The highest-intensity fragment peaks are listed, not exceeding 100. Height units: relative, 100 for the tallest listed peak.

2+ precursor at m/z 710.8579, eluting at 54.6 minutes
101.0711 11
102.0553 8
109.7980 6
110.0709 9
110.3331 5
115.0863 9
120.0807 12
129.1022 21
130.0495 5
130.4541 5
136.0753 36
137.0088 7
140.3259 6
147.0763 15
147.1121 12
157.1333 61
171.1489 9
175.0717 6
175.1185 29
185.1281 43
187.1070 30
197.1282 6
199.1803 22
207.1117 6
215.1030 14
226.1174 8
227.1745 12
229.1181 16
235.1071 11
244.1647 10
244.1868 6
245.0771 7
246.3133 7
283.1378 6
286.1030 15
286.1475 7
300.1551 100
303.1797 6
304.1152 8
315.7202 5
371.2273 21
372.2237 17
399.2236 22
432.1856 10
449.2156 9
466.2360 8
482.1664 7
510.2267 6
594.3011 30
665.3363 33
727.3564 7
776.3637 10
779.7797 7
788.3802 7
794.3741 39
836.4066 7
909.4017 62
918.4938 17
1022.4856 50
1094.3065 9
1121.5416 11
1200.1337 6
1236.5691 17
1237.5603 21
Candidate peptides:
  AIDVIDEAGAYQR - almost certain
Calculated monoisotopic mass: 1419.6994 Da
Error: +1.3 ppm
Bond coverage: 10 of 12
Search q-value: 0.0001
Neutral mass: 1419.701 Da
Peak annotations: imm. Q 101.0711 | imm. E 102.0553 | imm. Y 136.0753 | a2 157.1333 | y1 175.1185 | b2 185.1281 | int(DV-CO) 187.1070 | int(AY-CO) 207.1117 | int(DV) 215.1030 | int(ID) 229.1181 | int(AY) 235.1071 | int(DE) 245.0771 | y2-NH3 286.1475 | b3 300.1551 | y2 303.1797 | a4 371.2273 | b4 399.2236 | y3-NH3 449.2156 | y3 466.2360 | y5 594.3011 | y6 665.3363 | y7-H2O 776.3637 | y7 794.3741 | y8 909.4017 | y9 1022.4856 | y10 1121.5416 | y11 1236.5691

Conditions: The enzyme used for digestion was trypsin. Fragmentation: HCD; instrument: Q Exactive.